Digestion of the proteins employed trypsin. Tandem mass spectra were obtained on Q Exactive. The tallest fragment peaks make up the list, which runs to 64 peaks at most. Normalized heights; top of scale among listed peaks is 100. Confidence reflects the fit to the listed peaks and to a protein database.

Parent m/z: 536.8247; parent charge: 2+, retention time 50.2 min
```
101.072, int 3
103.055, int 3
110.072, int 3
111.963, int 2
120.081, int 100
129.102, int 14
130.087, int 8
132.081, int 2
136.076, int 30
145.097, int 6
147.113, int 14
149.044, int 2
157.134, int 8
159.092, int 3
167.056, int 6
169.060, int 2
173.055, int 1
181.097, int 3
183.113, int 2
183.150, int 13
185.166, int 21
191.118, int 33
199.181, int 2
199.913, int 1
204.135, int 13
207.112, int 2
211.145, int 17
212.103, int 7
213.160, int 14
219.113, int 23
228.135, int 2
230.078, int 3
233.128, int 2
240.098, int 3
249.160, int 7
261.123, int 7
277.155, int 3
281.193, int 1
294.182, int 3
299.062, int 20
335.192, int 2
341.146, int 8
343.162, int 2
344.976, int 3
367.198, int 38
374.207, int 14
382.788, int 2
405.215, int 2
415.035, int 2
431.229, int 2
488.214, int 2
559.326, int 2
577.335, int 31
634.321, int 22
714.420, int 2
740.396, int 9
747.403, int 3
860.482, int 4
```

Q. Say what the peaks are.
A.
imm F 120.08
y1-H2O 129.10
y1-NH3 130.09
y1 147.11
a2 185.17
b2 213.16
y2-NH3 277.16
y2 294.18
PNE internal 341.15
y6²⁺ 374.21
y3-H2O 405.22
PNEF internal 488.21
y5 634.32
y6 747.40
y7 860.48

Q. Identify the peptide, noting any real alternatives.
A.
1. IVLLPNEFK | 0.98